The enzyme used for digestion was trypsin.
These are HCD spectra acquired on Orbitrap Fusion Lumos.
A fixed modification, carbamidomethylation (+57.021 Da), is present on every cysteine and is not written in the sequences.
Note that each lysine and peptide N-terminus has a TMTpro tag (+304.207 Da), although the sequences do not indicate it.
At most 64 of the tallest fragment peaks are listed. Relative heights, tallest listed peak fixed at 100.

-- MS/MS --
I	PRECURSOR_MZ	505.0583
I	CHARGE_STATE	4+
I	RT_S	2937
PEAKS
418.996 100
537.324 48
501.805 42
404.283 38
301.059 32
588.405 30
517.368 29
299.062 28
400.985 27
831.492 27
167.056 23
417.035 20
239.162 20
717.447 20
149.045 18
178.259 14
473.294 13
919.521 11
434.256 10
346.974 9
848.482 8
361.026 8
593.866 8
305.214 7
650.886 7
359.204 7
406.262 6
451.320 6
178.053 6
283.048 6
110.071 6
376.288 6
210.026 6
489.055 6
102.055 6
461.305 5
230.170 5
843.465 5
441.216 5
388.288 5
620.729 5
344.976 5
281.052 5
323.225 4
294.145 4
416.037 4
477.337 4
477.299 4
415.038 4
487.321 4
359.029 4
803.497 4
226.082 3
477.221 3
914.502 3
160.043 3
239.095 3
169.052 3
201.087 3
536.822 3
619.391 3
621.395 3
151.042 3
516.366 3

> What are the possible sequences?
VLAENLAGPGKPSR (99%)

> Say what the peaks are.
y8^2	537.324
y7^2	501.805
b1	404.283
b3	588.405
b2	517.368
b5	831.492
b4	717.447
y6^2	473.294
y10^3	434.256
y9^2	593.866
cleaved tag	305.214
y10^2	650.886
y3	359.204
a1	376.288
imm E	102.055
a5	803.497